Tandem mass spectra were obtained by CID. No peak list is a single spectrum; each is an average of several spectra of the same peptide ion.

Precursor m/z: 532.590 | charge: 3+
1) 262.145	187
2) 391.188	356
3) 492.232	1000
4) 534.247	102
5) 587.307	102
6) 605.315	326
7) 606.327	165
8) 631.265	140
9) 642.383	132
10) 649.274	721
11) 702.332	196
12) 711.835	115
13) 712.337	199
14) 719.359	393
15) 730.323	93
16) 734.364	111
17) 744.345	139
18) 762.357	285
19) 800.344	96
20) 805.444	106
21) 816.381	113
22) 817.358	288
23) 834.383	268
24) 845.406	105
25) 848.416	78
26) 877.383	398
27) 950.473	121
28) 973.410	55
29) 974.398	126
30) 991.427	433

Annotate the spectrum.
y2 +SR = 262.145 | y3 +E = 391.188 | y4 +T = 492.232 | y5 +L = 605.315 | y6 +N = 719.359 | y7 +D = 834.383 | b4 = 534.247 | b5 +D = 649.274 | b6 +I = 762.357 | b7 +D = 877.383 | b8 +N = 991.427 | y5-H2O = 587.307 | y6-NH3 = 702.332 | y7-H2O = 816.381 | y7-NH3 = 817.358 | b5-H2O = 631.265 | b6-H2O = 744.345 | b8-H2O = 973.410 | b8-NH3 = 974.398 | a6 = 734.364 | y5 iso1 = 606.327

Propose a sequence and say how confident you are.
KEFEDIDNLTESR
Match confidence: high, 99%

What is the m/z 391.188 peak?
The signal at m/z 391.188 is annotated y3: the last 3 residues (ESR), charge 1+.

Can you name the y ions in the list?
y2, y3, y4, y5, y6 and y7.